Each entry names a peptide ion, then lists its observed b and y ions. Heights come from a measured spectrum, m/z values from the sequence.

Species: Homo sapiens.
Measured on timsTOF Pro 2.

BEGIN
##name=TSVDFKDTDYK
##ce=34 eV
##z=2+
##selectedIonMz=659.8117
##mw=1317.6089
# | m/z | rel_int % | annotation
1 | 310.176 | 46 | y2
2 | 526.251 | 99 | y4
3 | 641.278 | 100 | y5
4 | 678.346 | 59 | b6
5 | 769.373 | 55 | y6
6 | 1009.447 | 37 | b9
7 | 1217.568 | 65 | y10
END

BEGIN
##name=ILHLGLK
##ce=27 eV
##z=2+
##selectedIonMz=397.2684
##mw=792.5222
# | m/z | rel_int % | annotation
1 | 317.218 | 84 | y3
2 | 364.234 | 47 | b3
3 | 430.302 | 51 | y4
4 | 477.318 | 30 | b4
5 | 534.340 | 11 | b5
6 | 567.361 | 100 | y5
7 | 680.445 | 61 | y6
END

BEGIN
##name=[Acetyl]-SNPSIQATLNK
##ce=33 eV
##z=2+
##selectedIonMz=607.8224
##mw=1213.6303
# | m/z | rel_int % | annotation
1 | 341.146 | 32 | b3
2 | 428.178 | 32 | b4
3 | 541.262 | 39 | b5
4 | 546.325 | 68 | y5
5 | 669.320 | 28 | b6
6 | 674.383 | 100 | y6
7 | 787.467 | 46 | y7
8 | 874.499 | 69 | y8
END

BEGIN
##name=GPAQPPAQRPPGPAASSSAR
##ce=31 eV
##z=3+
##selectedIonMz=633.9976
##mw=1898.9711
# | m/z | rel_int % | annotation
1 | 226.119 | 37 | b3
2 | 354.177 | 53 | b4
3 | 451.230 | 33 | b5
4 | 499.257 | 28 | y11²⁺
5 | 577.307 | 39 | y12²⁺
6 | 577.807 | 35 | b12²⁺
7 | 725.381 | 92 | y15²⁺
8 | 773.908 | 100 | y16²⁺
9 | 873.456 | 26 | y18²⁺
10 | 997.506 | 14 | y11
END

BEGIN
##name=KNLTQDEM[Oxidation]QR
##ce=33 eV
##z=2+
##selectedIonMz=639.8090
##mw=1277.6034
# | m/z | rel_int % | annotation
1 | 579.255 | 73 | y4
2 | 694.282 | 95 | y5
3 | 822.341 | 66 | y6
4 | 1036.473 | 100 | y8
5 | 1150.516 | 64 | y9
END

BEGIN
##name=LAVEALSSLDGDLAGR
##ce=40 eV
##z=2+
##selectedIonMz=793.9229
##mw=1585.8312
# | m/z | rel_int % | annotation
1 | 232.140 | 30 | y2
2 | 284.197 | 27 | b3
3 | 303.178 | 22 | y3
4 | 413.239 | 14 | b4
5 | 416.262 | 27 | y4
6 | 484.277 | 25 | b5
7 | 531.289 | 19 | y5
8 | 588.310 | 9 | y6
9 | 597.361 | 70 | b6
10 | 684.393 | 10 | b7
11 | 703.337 | 23 | y7
12 | 771.425 | 20 | b8
13 | 816.421 | 42 | y8
14 | 884.509 | 18 | b9
15 | 903.453 | 47 | y9
16 | 990.485 | 100 | y10
17 | 999.536 | 18 | b10
18 | 1103.569 | 26 | y11
19 | 1174.606 | 40 | y12
20 | 1303.649 | 16 | y13
21 | 1355.705 | 14 | b14
END